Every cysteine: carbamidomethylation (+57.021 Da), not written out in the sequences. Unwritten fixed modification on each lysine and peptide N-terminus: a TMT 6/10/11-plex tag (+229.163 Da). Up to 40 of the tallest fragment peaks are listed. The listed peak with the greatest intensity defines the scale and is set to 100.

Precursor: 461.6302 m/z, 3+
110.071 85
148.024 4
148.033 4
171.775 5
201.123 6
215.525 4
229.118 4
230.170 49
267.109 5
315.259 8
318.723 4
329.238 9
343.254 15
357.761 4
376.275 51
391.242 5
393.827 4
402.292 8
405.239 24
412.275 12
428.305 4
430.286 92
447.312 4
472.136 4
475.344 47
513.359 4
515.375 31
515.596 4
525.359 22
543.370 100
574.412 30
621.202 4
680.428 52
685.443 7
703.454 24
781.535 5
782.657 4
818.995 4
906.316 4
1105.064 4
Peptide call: ISIHEVVK
How sure: 0.99
Elemental formula: C58[13C]8H113N13[15N]2O16
Share of listed intensity explained: 88%
Bond coverage: 7 of 7
Neutral mass: 1381.869 Da
Stretches of unproven order: none
Annotated peaks: 110.071: Imm-H, 201.123: SI internal, 229.118: EV internal, 230.170: cleaved tag, 267.109: HE internal, 315.259: a(1), 343.254: b(1), 376.275: y(1), 402.292: a(2), 405.239: b(5)++, 412.275: b(2)-H2O, 430.286: b(2), 475.344: y(2), 515.375: a(3), 525.359: b(3)-H2O, 543.370: b(3), 574.412: y(3), 680.428: b(4), 685.443: y(4)-H2O, 703.454: y(4)

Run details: Proteins were cut into peptides with trypsin. Instrument | Orbitrap Fusion Lumos.